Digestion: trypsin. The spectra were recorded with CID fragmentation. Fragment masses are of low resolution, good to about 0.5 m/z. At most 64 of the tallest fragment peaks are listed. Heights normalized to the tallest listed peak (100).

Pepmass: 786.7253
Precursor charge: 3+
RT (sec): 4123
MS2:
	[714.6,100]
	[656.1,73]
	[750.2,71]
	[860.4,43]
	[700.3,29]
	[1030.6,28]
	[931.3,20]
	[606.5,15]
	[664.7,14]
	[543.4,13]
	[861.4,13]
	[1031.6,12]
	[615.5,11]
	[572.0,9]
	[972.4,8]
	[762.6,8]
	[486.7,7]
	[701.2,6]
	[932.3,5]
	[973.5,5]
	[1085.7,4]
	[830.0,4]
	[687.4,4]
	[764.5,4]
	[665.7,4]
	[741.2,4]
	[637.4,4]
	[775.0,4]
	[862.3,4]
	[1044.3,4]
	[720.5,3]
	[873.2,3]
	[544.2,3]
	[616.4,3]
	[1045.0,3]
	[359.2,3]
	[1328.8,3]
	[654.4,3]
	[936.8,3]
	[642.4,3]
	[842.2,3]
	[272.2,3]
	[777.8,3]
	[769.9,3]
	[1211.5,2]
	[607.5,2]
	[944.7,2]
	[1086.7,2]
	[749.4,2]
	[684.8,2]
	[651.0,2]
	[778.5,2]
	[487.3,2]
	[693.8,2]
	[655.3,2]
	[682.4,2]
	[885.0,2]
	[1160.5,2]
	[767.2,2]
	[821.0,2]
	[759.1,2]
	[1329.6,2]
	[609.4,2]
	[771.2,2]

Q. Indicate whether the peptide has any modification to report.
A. Yes, this peptide carries a TMT 6/10/11-plex tag on the N-terminus and carbamidomethylation on C13.

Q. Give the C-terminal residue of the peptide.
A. R = arginine.

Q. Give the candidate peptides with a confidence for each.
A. (tmt)-QEEAWVIGSVVAC(cam)PEDSPR
Confidence in the match: 0.99
Competing matches: -

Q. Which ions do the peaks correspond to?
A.
- 714.6: b11^2+
- 656.1: b10-H2O^2+
- 750.2: b12^2+
- 860.4: y7
- 700.3: y6
- 1030.6: y9
- 931.3: y8
- 606.5: b9-H2O^2+
- 664.7: b10^2+
- 543.4: b7^2+
- 861.4: y7 13C
- 1031.6: y9 13C
- 615.5: b9^2+
- 572.0: b8^2+
- 972.4: b6
- 701.2: y6 13C
- 932.3: y8 13C
- 973.5: b6 13C
- 1085.7: b7
- 830.0: b13^2+
- 687.4: b4
- 637.4: y12^2+
- 1044.3: b17^2+
- 359.2: y3
- 1328.8: b10
- 936.8: y17^2+
- 272.2: y2
- 1086.7: b7 13C
- 487.3: b2
- 693.8: y13^2+
- 1329.6: b10 13C

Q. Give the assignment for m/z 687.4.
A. The signal at m/z 687.4 is annotated b4: the first 4 residues (QEEA), charge 1+.

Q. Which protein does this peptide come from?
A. Trifunctional purine biosynthetic protein adenosine-3 (Gart, Q64737, Mus musculus), residues 757 to 775.